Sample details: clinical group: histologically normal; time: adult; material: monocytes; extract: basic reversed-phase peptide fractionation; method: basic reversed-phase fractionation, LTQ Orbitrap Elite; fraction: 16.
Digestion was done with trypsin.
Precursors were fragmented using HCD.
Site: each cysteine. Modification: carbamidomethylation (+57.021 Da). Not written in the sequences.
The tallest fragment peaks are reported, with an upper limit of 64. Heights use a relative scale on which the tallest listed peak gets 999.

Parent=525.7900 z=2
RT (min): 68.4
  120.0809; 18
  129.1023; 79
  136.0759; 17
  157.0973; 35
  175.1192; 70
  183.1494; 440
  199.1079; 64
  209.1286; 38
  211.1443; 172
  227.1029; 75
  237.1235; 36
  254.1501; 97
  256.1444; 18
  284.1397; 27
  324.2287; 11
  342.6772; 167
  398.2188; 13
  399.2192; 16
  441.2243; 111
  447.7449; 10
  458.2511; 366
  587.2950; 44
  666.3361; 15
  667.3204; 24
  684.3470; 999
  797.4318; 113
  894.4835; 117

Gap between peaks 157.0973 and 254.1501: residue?
gap=97.0528; residue=proline (P); residue mass=97.0528

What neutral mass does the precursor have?
Computed: 1049.565 Da. Method: (m/z − 1.00728) × 2.

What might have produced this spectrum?
(+43.01)-LPLPEPWR [99%]

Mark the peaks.
684.3470 y(5), 183.1494 internal-PL-28, 458.2511 y(3), 211.1443 internal-PL, 342.6772 y(5)^2, 894.4835 y(7), 797.4318 y(6), 441.2243 y(3)-17, 254.1501 b(2), 129.1023 a(1), 227.1029 internal-PE, 175.1192 y(1), 199.1079 internal-PE-28, 587.2950 y(4), 157.0973 b(1), 284.1397 internal-PW, 667.3204 y(5)-17, 256.1444 internal-PW-28, 399.2192 y(6)^2, 666.3361 y(5)-18, 447.7449 y(7)^2

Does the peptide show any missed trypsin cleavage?
Count: 0.

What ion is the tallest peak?
m/z 684.3470 is due to y(5), that is, the last 5 residues (PEPWR), charge 1+.

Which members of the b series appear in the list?
b1 and b2.

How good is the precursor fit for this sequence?
The theoretical value, m/z 525.7902, yields a relative error of -0.4 ppm.